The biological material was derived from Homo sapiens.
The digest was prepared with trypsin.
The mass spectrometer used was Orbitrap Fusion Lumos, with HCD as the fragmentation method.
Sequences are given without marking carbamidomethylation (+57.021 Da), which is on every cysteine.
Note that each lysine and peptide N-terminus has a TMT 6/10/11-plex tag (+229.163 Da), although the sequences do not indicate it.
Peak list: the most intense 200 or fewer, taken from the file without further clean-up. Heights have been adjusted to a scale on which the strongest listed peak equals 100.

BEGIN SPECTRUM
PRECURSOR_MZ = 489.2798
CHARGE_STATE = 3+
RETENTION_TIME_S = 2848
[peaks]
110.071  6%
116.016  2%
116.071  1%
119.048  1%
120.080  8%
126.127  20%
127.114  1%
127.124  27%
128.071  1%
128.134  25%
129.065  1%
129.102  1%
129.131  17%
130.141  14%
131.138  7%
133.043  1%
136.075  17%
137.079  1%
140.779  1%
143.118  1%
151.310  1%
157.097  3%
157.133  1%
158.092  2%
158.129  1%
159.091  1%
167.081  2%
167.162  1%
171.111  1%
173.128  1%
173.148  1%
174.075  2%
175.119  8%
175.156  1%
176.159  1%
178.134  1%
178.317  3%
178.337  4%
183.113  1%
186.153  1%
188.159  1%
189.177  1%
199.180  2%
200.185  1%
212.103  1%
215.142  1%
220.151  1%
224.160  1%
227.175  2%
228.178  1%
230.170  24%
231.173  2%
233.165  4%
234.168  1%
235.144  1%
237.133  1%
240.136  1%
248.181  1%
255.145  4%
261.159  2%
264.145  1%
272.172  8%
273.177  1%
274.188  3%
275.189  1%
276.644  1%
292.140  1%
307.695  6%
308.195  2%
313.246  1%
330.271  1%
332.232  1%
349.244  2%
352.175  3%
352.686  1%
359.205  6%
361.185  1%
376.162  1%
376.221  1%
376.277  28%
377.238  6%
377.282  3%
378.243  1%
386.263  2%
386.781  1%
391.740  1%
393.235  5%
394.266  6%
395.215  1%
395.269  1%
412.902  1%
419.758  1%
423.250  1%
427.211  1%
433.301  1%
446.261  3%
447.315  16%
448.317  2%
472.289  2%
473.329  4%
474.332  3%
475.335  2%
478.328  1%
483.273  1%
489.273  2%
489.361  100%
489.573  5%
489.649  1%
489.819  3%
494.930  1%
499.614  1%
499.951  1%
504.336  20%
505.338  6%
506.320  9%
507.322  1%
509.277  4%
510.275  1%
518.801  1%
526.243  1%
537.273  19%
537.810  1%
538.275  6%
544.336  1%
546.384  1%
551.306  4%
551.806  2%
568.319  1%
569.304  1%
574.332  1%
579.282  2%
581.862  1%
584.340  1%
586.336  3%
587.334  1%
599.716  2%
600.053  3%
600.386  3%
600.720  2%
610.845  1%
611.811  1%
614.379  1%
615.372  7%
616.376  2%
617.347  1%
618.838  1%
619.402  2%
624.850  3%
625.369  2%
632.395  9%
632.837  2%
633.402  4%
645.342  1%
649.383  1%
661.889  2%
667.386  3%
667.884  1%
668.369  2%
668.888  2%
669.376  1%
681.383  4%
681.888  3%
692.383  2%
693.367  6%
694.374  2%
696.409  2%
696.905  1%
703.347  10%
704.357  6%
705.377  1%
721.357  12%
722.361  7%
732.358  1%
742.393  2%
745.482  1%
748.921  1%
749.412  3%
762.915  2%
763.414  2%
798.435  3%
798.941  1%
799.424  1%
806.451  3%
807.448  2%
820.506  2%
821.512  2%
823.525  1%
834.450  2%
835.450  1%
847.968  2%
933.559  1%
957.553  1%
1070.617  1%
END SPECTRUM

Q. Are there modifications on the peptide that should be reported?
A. No.

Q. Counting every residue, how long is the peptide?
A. 9 residues.

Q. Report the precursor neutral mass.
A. (m/z − 1.00728) × 3 = 1464.818 Da.

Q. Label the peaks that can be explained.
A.
| m/z | ion |
|---|---|
| 120.080 | Imm-F |
| 126.127 | reporter |
| 127.124 | reporter |
| 128.134 | reporter |
| 129.131 | reporter |
| 130.141 | reporter |
| 131.138 | reporter |
| 133.043 | Imm-C(cam) |
| 224.160 | y2^2 |
| 230.170 | whole tag |
| 231.173 | whole tag+i |
| 349.244 | a1 |
| 376.277 | y1 |
| 377.238 | b1 |
| 377.282 | y1+i |
| 378.243 | b1+i |
| 447.315 | y2 |
| 448.317 | y2+i |
| 483.273 | prec-H2O^3 |
| 504.336 | y3 |
| 505.338 | y3+i |
| 509.277 | a2 |
| 510.275 | a2+i |
| 537.273 | b2 |
| 538.275 | b2+i |
| 615.372 | y4-NH3 |
| 616.376 | y4-NH3+i |
| 632.395 | y4 |
| 633.402 | y4+i |
| 693.367 | a4 |
| 694.374 | a4+i |
| 703.347 | b4-H2O |
| 704.357 | b4-H2O+i |
| 721.357 | b4 |
| 722.361 | b4+i |
| 745.482 | y5 |
| 806.451 | a5 |
| 807.448 | a5+i |
| 834.450 | b5 |
| 835.450 | b5+i |

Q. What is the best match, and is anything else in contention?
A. {"FCPSIQGAK": "99%"}

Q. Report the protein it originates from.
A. F-box only protein 30 (FBXO30, Q8TB52), residues 569 to 577.

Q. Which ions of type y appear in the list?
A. y1, y2, y3, y4 and y5.